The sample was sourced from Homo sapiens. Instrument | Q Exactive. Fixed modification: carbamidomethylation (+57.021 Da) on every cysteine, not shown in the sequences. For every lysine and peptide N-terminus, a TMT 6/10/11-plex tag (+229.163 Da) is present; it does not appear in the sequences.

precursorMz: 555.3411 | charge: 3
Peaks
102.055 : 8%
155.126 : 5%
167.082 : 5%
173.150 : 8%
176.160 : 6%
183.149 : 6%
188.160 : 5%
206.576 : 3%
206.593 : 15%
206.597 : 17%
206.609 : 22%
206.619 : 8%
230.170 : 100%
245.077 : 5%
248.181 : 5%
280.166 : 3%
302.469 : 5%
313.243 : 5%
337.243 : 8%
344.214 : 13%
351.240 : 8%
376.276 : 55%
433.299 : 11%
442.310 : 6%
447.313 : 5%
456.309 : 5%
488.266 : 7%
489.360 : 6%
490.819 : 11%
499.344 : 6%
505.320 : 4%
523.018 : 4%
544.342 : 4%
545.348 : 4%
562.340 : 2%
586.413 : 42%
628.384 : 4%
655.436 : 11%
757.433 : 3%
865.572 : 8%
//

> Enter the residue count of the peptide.
The peptide has 8 residues.

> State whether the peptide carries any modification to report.
Yes, it has phosphorylation on S5.

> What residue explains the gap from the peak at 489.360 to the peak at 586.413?
Subtraction gives 97.053, which matches the residue mass of proline (P) (97.053).

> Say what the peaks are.
y1 +K at 376.276, y2 +I at 489.360, y3 +P at 586.413, b1 +N at 344.214, b2++ +K at 351.240, b4++ +PL at 456.309, y4-H3PO4 at 655.436, y6-H3PO4 at 865.572, b5-H3PO4++ at 490.819, intact tag at 230.170

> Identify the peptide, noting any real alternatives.
* NKPLS[Phospho]PIK	almost certain

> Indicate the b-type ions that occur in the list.
b1, b2 and b4.

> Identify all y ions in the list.
y1, y2 and y3.

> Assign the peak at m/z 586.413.
m/z 586.413 is assigned as y3, that is, the last 3 residues (PIK), charge 1+.